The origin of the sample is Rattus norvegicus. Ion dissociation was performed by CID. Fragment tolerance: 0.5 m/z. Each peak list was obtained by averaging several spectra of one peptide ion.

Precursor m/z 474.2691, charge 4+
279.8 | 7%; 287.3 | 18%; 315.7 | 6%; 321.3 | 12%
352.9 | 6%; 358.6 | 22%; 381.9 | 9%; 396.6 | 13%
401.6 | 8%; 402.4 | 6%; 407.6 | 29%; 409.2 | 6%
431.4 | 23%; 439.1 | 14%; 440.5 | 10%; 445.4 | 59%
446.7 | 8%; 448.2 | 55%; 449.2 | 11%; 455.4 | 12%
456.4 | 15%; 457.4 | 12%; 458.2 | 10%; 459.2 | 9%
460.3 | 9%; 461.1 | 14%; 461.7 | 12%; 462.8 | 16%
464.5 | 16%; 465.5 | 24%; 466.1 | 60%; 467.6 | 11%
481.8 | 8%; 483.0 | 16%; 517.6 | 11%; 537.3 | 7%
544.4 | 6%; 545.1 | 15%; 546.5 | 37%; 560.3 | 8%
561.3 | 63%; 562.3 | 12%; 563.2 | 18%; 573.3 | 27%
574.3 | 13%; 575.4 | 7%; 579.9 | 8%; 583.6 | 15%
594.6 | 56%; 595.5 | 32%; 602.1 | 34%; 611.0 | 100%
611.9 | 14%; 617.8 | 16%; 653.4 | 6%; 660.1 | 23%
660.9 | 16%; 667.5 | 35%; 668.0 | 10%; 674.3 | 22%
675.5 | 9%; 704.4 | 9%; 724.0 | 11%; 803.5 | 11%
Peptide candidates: {"RHVIGGAAVTEEIIPGFK": 0.99}
Molecular formula: C86H140N24O24 | Residues whose order the peaks leave open: R1-G5, G6-A8, P15-K18
Assignments:
279.8 | 7% "unassigned"; 287.3 | 18% "unassigned"; 315.7 | 6% "unassigned"; 321.3 | 12% "unassigned"
352.9 | 6% "unassigned"; 358.6 | 22% "unassigned"; 381.9 | 9% "b8(2+)"; 396.6 | 13% "unassigned"
401.6 | 8% "unassigned"; 402.4 | 6% "unassigned"; 407.6 | 29% "unassigned"; 409.2 | 6% "unassigned"
431.4 | 23% "b9(2+)"; 439.1 | 14% "unassigned"; 440.5 | 10% "unassigned"; 445.4 | 59% "b13(3+)"
446.7 | 8% "unassigned"; 448.2 | 55% "y4"; 449.2 | 11% "y4 M+1"; 455.4 | 12% "unassigned"
456.4 | 15% "unassigned"; 457.4 | 12% "unassigned"; 458.2 | 10% "unassigned"; 459.2 | 9% "unassigned"
460.3 | 9% "unassigned"; 461.1 | 14% "unassigned"; 461.7 | 12% "unassigned"; 462.8 | 16% "unassigned"
464.5 | 16% "unassigned"; 465.5 | 24% "unassigned"; 466.1 | 60% "unassigned"; 467.6 | 11% "unassigned"
481.8 | 8% "b10(2+)"; 483.0 | 16% "unassigned"; 517.6 | 11% "unassigned"; 537.3 | 7% "b11-H2O(2+)"
544.4 | 6% "unassigned"; 545.1 | 15% "unassigned"; 546.5 | 37% "b11(2+)"; 560.3 | 8% "unassigned"
561.3 | 63% "y5"; 562.3 | 12% "y5 M+1"; 563.2 | 18% "b5"; 573.3 | 27% "unassigned"
574.3 | 13% "unassigned"; 575.4 | 7% "unassigned"; 579.9 | 8% "unassigned"; 583.6 | 15% "unassigned"
594.6 | 56% "unassigned"; 595.5 | 32% "unassigned"; 602.1 | 34% "unassigned"; 611.0 | 100% "b12(2+)"
611.9 | 14% "unassigned"; 617.8 | 16% "unassigned"; 653.4 | 6% "unassigned"; 660.1 | 23% "unassigned"
660.9 | 16% "unassigned"; 667.5 | 35% "b13(2+)"; 668.0 | 10% "unassigned"; 674.3 | 22% "y6"
675.5 | 9% "unassigned"; 704.4 | 9% "unassigned"; 724.0 | 11% "b14(2+)"; 803.5 | 11% "y7"